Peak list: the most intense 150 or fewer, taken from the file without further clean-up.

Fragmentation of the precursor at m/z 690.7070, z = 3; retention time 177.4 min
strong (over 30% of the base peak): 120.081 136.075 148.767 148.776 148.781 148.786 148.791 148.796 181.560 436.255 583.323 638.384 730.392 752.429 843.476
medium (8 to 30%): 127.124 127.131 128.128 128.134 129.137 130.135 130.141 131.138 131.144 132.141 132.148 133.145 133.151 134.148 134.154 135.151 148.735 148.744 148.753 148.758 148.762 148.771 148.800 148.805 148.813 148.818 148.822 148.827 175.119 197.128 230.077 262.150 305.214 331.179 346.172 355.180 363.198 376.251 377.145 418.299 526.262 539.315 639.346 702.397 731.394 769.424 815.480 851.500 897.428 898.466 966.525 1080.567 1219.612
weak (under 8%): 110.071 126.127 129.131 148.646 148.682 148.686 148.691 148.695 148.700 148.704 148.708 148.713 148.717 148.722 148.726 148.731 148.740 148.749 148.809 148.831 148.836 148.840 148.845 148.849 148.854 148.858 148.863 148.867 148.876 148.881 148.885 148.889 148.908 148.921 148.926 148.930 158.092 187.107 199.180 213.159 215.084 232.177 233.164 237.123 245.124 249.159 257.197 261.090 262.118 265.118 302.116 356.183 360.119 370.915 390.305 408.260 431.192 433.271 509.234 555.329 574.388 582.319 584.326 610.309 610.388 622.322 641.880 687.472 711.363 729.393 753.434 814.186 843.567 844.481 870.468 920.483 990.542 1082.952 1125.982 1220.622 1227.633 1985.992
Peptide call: (+304.21)-MFFLFNDVLLYTSR
Conf.: confident
Close rivals: -
Formula: C93[13C]7H149N19[15N]2O24S | Theoretical neutral mass: 2069.0981 Da | Mass error: +0.5 ppm | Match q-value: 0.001 | Organism: Homo sapiens | Precursor neutral mass: 2069.099 Da | Stretches of unproven order: none
Matched peaks:
y1	175.119
y2	262.150
y3	363.198
y4	526.262
y5	639.346
y6	752.429
y7	851.500
y8	966.525
y9	1080.567
y10	1227.633
b1	436.255
b2	583.323
b3	730.392
b4	843.476
b5	990.542
b7	1219.612
y1-NH3	158.092
y2-NH3	245.124
y3-NH3	346.172
y4-NH3	509.234
y5-NH3	622.322
a1	408.260
a2	555.329
a3	702.397
a4	815.480
internal VL	213.159
internal ND	230.077
internal YT-CO	237.123
internal FN	262.118
internal YT	265.118
internal FND	377.145
F immonium	120.081
Y immonium	136.075
tag ion	305.214
reporter ion	126.127
reporter ion	127.124
reporter ion	127.131
reporter ion	128.128
reporter ion	128.134
reporter ion	129.131
reporter ion	129.137
reporter ion	130.135
reporter ion	130.141
reporter ion	131.138
reporter ion	131.144
reporter ion	132.141
reporter ion	132.148
reporter ion	133.145
reporter ion	133.151
reporter ion	134.148
reporter ion	134.154
reporter ion	135.151
b2 M+1	584.326
b3 M+1	731.394
y6 M+1	753.434
b4 M+1	844.481
b7 M+1	1220.622

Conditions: organism=Homo sapiens. HEK293T lysate (10–20 µg) treated with compounds (50 µM, 1 h), DBIA probe labelling, SP3 one-pot digestion (Lys-C/trypsin), TMT 18-plex labelling, streptavidin enrichment of probe-labelled cysteine peptides, fractionation, Orbitrap Eclipse LC-MS/MS. Experimental condition: strain: HEK293T; material: cell lysate; extract: DBIA-labelled cysteine peptides, streptavidin enrichment. Digestion enzyme: trypsin. The fragmentation method was HCD, and the measurements were made on Orbitrap Eclipse.